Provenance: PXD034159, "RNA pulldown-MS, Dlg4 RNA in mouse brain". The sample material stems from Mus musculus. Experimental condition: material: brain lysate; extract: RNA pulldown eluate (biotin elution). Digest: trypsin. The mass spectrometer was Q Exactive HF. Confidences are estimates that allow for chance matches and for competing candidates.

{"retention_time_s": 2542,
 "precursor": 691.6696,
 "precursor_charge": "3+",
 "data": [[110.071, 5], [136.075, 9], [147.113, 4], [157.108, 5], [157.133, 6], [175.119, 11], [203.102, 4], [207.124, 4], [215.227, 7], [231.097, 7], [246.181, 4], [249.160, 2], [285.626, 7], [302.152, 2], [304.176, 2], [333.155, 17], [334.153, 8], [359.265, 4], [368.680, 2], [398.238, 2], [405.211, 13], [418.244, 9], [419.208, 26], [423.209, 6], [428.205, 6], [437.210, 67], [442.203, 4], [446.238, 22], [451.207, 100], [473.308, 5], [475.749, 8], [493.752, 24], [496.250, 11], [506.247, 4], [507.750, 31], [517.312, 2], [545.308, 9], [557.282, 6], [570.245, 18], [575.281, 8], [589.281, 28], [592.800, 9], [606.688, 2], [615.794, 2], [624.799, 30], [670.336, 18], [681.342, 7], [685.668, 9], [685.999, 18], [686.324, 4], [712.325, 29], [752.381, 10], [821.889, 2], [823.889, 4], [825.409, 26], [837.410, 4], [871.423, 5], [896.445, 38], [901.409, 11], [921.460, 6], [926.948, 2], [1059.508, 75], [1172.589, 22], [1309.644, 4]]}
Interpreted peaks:
m/z 175.12: y1 +R
m/z 496.25: y4 +SAY
m/z 712.33: y6 +SE
m/z 825.41: y7 +I
m/z 896.45: y8 +A
m/z 1059.51: y9 +Y
m/z 1172.59: y10 +I
m/z 1309.64: y11 +H
m/z 752.38: y13++ +PP
m/z 423.21: b3 +RHE
m/z 570.25: b4 +M[Oxidation]
m/z 285.63: b4++
m/z 334.15: b5++ +P
m/z 901.41: b7 +PH
m/z 451.21: b7++
m/z 507.75: b8++ +I
m/z 589.28: b9++ +Y
m/z 624.80: b10++ +A
m/z 681.34: b11++ +I
m/z 157.11: y1-H2O
m/z 203.10: b3-H2O++
m/z 506.25: b4-CH4SO
m/z 837.41: b7-CH4SO
m/z 442.20: b7-H2O++
m/z 615.79: b10-H2O++
m/z 823.89: b14-H2O++
m/z 670.34: parent-CH4SO+++
m/z 685.67: parent-H2O+++
m/z 686.00: parent-NH3+++
m/z 110.07: H immonium
m/z 136.08: Y immonium
Sequences that fit:
1. RHEM[Oxidation]PPHIYAISESAYR, almost certain, 99%
Modified residues: oxidation on M4 | Calculated monoisotopic mass: 2071.9898 Da | Mass error: -1.4 ppm | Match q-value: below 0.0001 | Organism: Mus musculus | Neutral mass: 2071.987 Da | Order not shown by the fragments: R1-E3, S12-E13, S14-Y16